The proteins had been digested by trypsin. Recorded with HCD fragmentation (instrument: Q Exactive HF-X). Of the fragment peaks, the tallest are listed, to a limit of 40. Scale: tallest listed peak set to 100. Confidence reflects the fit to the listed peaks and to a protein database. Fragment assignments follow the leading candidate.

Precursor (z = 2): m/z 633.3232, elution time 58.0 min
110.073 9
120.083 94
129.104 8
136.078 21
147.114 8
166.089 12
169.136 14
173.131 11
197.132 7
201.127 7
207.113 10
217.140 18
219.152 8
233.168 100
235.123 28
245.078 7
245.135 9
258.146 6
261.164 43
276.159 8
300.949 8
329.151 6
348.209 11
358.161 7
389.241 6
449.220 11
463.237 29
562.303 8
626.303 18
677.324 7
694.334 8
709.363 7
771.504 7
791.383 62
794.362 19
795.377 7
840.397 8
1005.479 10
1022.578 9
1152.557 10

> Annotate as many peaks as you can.
y1 +F 166.089, y2 +Y 329.151, y5 +HID 694.334, y6 +P 791.383, y8 +VD 1005.479, y9 +F 1152.557, b2 +IF 261.164, a2 233.168, int PH 235.123, int PHI 348.209, int VDPH 449.220, int DPHI 463.237, int PHIDY 626.303, imm H 110.073, imm F 120.083, imm Y 136.078

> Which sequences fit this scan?
IFVDPHIDYF
Reliability: 0.99